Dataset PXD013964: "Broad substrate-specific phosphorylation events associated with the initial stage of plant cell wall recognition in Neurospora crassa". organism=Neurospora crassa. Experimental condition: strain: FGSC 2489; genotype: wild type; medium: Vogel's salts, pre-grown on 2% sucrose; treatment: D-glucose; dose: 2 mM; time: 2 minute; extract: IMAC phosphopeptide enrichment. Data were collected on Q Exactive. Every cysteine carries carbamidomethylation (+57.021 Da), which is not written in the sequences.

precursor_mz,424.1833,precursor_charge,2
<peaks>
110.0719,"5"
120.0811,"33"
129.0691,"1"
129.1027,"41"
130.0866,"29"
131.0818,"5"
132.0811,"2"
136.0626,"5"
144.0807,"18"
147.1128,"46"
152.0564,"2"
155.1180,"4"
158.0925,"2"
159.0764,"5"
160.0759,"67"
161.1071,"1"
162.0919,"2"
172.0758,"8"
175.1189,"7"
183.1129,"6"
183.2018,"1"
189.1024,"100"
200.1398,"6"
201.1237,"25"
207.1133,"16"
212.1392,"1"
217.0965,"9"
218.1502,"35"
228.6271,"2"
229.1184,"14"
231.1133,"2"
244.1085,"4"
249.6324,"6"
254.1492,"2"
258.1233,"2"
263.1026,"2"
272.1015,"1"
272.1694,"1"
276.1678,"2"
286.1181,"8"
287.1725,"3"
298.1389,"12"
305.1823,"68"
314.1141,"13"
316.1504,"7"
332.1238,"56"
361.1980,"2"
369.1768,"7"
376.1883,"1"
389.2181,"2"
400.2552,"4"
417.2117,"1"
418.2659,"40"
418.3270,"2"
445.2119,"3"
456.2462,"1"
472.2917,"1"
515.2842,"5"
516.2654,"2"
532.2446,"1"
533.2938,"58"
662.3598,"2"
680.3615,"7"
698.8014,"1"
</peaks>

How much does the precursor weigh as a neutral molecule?
That works out to 846.352 Da: (m/z − 1.00728) × 2.

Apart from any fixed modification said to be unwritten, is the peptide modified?
Affirmative: phosphorylation on S1.

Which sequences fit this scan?
S(ph)FDISAK
Chance of being right: 0.99

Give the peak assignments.
y1 (147.11); y2 (218.15); y3 (305.18); y4 (418.27); y5 (533.29); y6 (680.36); y1-H2O (129.10); y1-NH3 (130.09); y2-H2O (200.14); y2-NH3 (201.12); y3-H2O (287.17); y4-H2O (400.26); y5-H2O (515.28); y5-NH3 (516.27); b2-H3PO4 (217.10); b3-H3PO4 (332.12); b4-H3PO4 (445.21); b5-H3PO4 (532.24); internal SA-CO (131.08); internal SA (159.08); internal DI (229.12); internal FD (263.10); internal DIS-H2O (298.14); internal DIS (316.15); internal FDI (376.19); immonium F (120.08)

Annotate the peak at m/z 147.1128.
The m/z 147.1128 peak is y1, meaning the last residue (K), charge 1+.